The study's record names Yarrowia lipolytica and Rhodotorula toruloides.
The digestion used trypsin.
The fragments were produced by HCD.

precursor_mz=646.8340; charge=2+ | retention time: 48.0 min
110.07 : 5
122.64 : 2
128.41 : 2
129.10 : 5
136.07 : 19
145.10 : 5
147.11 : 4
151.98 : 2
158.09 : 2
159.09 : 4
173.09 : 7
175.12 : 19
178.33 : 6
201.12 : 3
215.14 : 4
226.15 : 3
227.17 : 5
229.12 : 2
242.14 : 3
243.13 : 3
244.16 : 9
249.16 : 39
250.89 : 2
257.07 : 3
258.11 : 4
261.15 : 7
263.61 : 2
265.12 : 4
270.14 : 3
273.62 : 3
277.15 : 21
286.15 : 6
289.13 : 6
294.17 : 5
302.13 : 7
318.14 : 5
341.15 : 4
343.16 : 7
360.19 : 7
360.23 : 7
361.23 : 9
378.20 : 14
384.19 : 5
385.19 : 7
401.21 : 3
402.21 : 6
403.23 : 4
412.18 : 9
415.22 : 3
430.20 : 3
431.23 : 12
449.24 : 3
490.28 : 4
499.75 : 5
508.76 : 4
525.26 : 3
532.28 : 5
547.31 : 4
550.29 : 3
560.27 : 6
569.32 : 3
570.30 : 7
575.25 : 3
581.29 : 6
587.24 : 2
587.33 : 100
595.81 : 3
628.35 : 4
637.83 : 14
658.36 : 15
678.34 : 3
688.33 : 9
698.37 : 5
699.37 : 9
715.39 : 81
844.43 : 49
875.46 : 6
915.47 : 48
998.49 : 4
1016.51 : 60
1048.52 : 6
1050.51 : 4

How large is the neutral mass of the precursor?
The m/z less the proton mass (1.00728), all multiplied by 2, is 1291.653 Da.

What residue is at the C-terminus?
R, that is, arginine.

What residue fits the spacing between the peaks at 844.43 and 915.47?
The gap amounts to 71.04; the matching residue is alanine (A) at residue mass 71.04.

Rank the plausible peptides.
LYTAEGAPPAFR (confidence 99%)

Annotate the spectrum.
y5 at 587.33 | y7 at 715.39 | y10 at 1016.51 | y8 at 844.43 | y9 at 915.47 | a2 at 249.16 | b2 at 277.15 | immonium Y at 136.07 | y1 at 175.12 | y6 at 658.36 | b3 at 378.20 | precursor-H2O²⁺ at 637.83 | b4-H2O at 431.23 | b7-H2O at 688.33 | y5-NH3 at 570.30 | internal TA at 173.09 | internal TAE at 302.13 | y11-H2O²⁺ at 581.29 | b5-H2O at 560.27 | y10-H2O²⁺ at 499.75 | internal TA-CO at 145.10 | internal YT at 265.12 | y10-H2O at 998.49 | y10²⁺ at 508.76 | y4 at 490.28 | internal AEG at 258.11 | b4 at 449.24 | y1-NH3 at 158.09